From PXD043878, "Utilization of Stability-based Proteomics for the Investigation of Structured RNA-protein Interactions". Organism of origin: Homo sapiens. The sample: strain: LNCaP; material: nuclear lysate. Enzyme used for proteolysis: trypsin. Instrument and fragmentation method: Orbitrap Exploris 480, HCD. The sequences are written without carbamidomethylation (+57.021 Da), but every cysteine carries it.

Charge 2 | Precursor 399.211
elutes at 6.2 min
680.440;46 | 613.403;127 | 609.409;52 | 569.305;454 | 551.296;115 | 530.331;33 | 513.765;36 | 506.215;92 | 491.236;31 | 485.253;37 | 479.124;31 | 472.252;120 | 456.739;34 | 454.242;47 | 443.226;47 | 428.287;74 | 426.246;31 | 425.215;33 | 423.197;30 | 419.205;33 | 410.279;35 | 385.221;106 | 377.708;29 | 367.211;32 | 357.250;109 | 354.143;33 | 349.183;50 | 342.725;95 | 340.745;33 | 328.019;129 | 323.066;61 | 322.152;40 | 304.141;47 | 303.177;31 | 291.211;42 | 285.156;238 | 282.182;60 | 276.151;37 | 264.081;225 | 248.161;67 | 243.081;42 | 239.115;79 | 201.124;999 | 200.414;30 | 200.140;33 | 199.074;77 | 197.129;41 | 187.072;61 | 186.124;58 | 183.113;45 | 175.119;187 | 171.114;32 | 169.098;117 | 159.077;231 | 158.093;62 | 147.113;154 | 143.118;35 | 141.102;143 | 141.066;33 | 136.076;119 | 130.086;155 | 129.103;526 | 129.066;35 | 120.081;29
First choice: DLPSHTK
Confidence in the match: 0.98
Modifications: none
Formula: C34H56N10O12
Theoretical neutral mass: 796.4079 Da
Share of listed intensity explained: 50%
Bonds covered: 5 of 6
Taxon: Homo sapiens
Neutral mass: 796.407 Da
Order not fixed by the main ion series: D1-L2
Fragment matches:
* 201.124 = a2+
* 129.103 = y1-H2O+
* 569.305 = y5+
* 285.156 = y5++
* 130.086 = y1-NH3+
* 147.113 = y1+
* 472.252 = y4+
* 551.296 = y5-H2O+
* 385.221 = y3+
* 248.161 = y2+
* 454.242 = y4-H2O+
* 304.141 = PSH-H2O internal
* 322.152 = PSH internal
* 276.151 = y5-H2O++
* 367.211 = y3-H2O+
* 423.197 = PSHT internal